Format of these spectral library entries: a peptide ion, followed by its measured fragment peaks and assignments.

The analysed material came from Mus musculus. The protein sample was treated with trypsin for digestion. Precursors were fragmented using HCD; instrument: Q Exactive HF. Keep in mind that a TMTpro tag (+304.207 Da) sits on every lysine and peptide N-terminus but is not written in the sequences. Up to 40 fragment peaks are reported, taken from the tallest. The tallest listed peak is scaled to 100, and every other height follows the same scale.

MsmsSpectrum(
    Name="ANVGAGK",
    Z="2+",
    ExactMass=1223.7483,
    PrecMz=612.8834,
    mz=[230.171, 233.181, 305.215, 376.254, 388.288, 419.258, 451.321, 490.296, 505.306, 508.344, 533.302, 561.370, 562.354, 579.380, 589.367, 604.373, 618.392, 636.403, 646.387, 692.466, 717.425, 735.473, 757.421, 774.445, 775.432, 792.455, 806.508, 849.516, 920.552, 995.596, 1045.611, 1046.604, 1047.599, 1050.608, 1062.631, 1063.625, 1064.625, 1067.635, 1068.637, 1069.641],
    abundance=[74, 23, 52, 14, 29, 35, 84, 29, 21, 16, 75, 23, 25, 62, 16, 14, 40, 27, 83, 31, 15, 11, 11, 73, 12, 24, 30, 13, 28, 35, 13, 15, 16, 25, 32, 50, 74, 88, 95, 100],
    assignment=["", "", "tag ion", "b1", "", "", "y1", "b2", "", "y2", "", "a3", "y3-NH3", "y3", "b3", "parent-NH3(2+)", "y4-H2O", "y4", "b4", "", "b5", "y5", "b6-NH3", "b6", "", "", "", "y6", "", "", "", "", "", "", "", "", "", "", "", ""]
)
Conf.: 99%

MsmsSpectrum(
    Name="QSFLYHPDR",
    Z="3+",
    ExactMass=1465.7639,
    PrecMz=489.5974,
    mz=[110.072, 112.088, 120.081, 136.076, 158.093, 175.120, 213.088, 230.114, 235.120, 262.633, 273.120, 273.135, 284.103, 288.204, 290.147, 301.130, 305.215, 327.167, 332.136, 370.173, 387.200, 388.288, 405.279, 414.215, 418.300, 433.274, 492.312, 502.296, 520.307, 524.259, 639.382, 649.366, 667.376, 687.324, 752.465, 780.461, 800.408, 943.525, 947.476, 1034.508],
    abundance=[100, 5, 87, 49, 7, 87, 8, 8, 7, 8, 13, 8, 6, 5, 7, 17, 12, 7, 8, 22, 95, 6, 6, 7, 9, 46, 9, 21, 74, 33, 22, 16, 57, 41, 10, 29, 15, 6, 6, 10],
    assignment=["imm(H)", "imm(R-NH3)", "imm(F)", "imm(Y)", "y1-NH3", "y1", "PD internal", "", "HP internal", "y4(2+)", "y2-NH3", "YH-CO internal", "", "", "y2", "YH internal", "tag ion", "", "", "y3-NH3", "y3", "", "a1", "LYH internal", "", "b1", "a2", "b2-H2O", "b2", "y4", "a3", "b3-H2O", "b3", "y5", "a4", "b4", "y6", "b5", "y7", "y8"]
)
Conf.: 99%

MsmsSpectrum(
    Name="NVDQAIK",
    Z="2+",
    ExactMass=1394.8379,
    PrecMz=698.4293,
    mz=[230.171, 233.181, 305.215, 315.130, 351.181, 388.289, 391.263, 419.258, 451.321, 454.731, 490.332, 518.328, 538.354, 547.263, 551.283, 552.287, 564.406, 633.356, 635.444, 650.383, 733.420, 746.475, 761.415, 763.503, 804.456, 832.452, 878.531, 917.540, 945.536, 977.596, 1091.645, 1166.686, 1221.702, 1222.712, 1223.708, 1234.715, 1235.712, 1238.725, 1239.728, 1240.733],
    abundance=[52, 9, 29, 7, 9, 13, 8, 57, 100, 9, 14, 29, 8, 9, 8, 30, 47, 96, 37, 11, 14, 17, 67, 38, 13, 95, 29, 8, 51, 15, 13, 12, 9, 10, 11, 13, 26, 47, 55, 60],
    assignment=["", "", "tag ion", "DQA internal", "", "", "a1", "b1", "y1", "", "a2", "b2", "", "", "", "", "y2", "b3", "y3", "", "a4", "y4-NH3", "b4", "y4", "a5", "b5", "y5", "a6", "b6", "y6", "", "", "", "", "", "", "", "", "", ""]
)
Conf.: 99%

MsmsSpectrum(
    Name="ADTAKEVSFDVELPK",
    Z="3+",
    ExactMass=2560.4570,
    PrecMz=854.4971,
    mz=[230.171, 233.181, 305.214, 376.252, 387.237, 388.288, 391.244, 434.258, 451.321, 474.261, 491.280, 547.372, 548.375, 562.317, 588.380, 592.328, 612.860, 633.355, 661.459, 662.395, 663.365, 690.376, 705.911, 747.398, 790.503, 822.459, 836.458, 836.959, 860.482, 886.493, 889.572, 929.504, 947.515, 951.014, 1004.600, 1007.557, 1202.677, 1238.703, 1516.785, 1517.787],
    abundance=[23, 7, 15, 6, 4, 9, 4, 4, 21, 6, 13, 7, 100, 6, 5, 4, 18, 7, 15, 14, 5, 6, 8, 23, 8, 4, 6, 39, 6, 12, 10, 13, 10, 26, 6, 5, 7, 6, 4, 4],
    assignment=["", "", "tag ion", "b1", "y4-NH3(2+)", "", "", "", "y1", "", "b2", "", "y2", "", "", "b3", "b6(2+)", "", "y3", "b7(2+)", "b4", "", "b8(2+)", "", "y4", "", "", "b10(2+)", "", "b11(2+)", "y5", "", "", "b12(2+)", "y6", "b13(2+)", "", "y8", "", ""]
)
Conf.: 99%